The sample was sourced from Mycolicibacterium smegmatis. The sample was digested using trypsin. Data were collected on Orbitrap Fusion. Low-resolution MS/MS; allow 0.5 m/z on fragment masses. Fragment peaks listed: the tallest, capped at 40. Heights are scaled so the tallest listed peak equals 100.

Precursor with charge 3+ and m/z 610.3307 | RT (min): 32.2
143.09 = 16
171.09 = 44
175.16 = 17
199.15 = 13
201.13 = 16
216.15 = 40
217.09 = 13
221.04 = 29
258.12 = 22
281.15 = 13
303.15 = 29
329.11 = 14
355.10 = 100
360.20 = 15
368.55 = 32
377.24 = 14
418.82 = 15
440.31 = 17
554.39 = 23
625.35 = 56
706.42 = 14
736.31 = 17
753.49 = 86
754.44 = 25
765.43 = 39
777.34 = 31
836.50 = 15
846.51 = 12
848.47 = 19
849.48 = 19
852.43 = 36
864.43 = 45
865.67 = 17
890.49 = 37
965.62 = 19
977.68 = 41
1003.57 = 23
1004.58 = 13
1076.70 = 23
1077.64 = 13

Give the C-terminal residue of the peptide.
R, arginine.

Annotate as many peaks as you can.
175.16 [y1], 303.15 [y3], 440.31 [y4], 554.39 [y5], 625.35 [y6], 753.49 [y7], 377.24 [y7 2+], 852.43 [y8], 965.62 [y9], 199.15 [b2], 355.10 [b7 2+], 765.43 [b8], 864.43 [b9], 977.68 [b10], 1076.70 [b11], 736.31 [y7-NH3], 846.51 [b9-H2O], 171.09 [a2], 754.44 [y7 13C], 1077.64 [b11 13C]

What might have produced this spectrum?
VVGDHTVGVLVQANHGAR 0.99

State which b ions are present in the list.
b2, b7, b8, b9, b10 and b11.